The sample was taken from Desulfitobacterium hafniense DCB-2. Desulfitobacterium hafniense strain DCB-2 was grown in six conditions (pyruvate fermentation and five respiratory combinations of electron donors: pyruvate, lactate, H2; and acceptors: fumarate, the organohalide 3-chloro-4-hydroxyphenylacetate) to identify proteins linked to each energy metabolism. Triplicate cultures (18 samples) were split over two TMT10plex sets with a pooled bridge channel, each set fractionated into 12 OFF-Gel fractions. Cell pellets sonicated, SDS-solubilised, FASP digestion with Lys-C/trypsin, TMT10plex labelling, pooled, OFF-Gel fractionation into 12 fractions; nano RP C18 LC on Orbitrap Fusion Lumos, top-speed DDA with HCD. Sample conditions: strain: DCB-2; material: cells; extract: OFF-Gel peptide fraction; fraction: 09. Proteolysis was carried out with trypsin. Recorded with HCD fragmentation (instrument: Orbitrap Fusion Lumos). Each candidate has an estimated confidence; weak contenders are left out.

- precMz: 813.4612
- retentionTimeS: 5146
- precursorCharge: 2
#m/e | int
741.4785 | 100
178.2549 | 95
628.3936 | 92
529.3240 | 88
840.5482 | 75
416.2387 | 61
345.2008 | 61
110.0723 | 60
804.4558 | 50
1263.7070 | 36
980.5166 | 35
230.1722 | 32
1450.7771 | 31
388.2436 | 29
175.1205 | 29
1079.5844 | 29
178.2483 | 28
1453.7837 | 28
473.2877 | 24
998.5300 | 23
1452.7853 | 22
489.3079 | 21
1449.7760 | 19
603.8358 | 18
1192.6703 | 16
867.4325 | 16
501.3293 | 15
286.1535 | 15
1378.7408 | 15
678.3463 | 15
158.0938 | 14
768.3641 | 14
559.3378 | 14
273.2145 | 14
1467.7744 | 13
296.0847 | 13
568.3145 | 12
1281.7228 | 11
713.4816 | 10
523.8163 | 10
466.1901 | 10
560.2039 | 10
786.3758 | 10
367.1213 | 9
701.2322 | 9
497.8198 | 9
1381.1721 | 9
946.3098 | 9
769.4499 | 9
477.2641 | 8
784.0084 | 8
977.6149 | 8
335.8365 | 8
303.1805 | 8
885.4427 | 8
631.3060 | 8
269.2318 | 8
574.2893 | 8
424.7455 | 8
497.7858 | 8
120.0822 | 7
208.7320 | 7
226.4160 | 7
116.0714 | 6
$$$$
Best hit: [TMT6plex]-DALVLVH[Oxidation]C[Carbamidomethyl]AVGAR - 0.55
Measured neutral mass: 1624.908 Da
Annotation:
m/z 110.07: imm. H
m/z 158.09: y1-NH3
m/z 175.12: y1
m/z 230.17: intact tag
m/z 286.15: y3-NH3
m/z 303.18: y3
m/z 345.20: b1
m/z 388.24: a2
m/z 416.24: b2
m/z 473.29: y5
m/z 501.33: a3
m/z 529.32: b3
m/z 568.31: b8-H2O++
m/z 603.84: b9-H2O++
m/z 628.39: b4
m/z 713.48: a5
m/z 741.48: b5
m/z 786.38: y7
m/z 804.46: prec-H2O++
m/z 840.55: b6
m/z 885.44: y8
m/z 998.53: y9
m/z 1281.72: y12